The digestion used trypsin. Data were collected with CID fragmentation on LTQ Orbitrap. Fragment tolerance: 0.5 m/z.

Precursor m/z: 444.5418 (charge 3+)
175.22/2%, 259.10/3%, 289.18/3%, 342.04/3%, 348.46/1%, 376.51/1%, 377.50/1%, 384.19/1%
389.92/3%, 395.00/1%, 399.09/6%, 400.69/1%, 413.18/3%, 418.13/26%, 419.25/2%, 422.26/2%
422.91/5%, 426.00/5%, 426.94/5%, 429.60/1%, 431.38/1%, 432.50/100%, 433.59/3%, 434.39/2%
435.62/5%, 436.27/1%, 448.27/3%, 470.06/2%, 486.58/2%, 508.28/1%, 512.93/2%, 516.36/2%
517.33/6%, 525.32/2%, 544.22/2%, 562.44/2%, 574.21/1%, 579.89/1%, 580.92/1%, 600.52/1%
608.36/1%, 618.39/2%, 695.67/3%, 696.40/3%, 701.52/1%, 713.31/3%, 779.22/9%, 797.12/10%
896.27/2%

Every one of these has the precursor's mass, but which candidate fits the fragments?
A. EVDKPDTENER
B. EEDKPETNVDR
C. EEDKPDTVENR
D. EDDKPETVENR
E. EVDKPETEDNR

Answer: D
Matching the b and y ions to the spectrum gives 2 for A, 2 for B, 6 for C, 9 for D and 3 for E.

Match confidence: 0.99
Peaks accounted for: y2 = 289.18 | y3 = 418.13 | y4 = 517.33 | y5 = 618.39 | y7 2+ = 422.91 | y9 2+ = 544.22 | b3-H2O = 342.04 | b6-H2O = 696.40 | y3 isotope = 419.25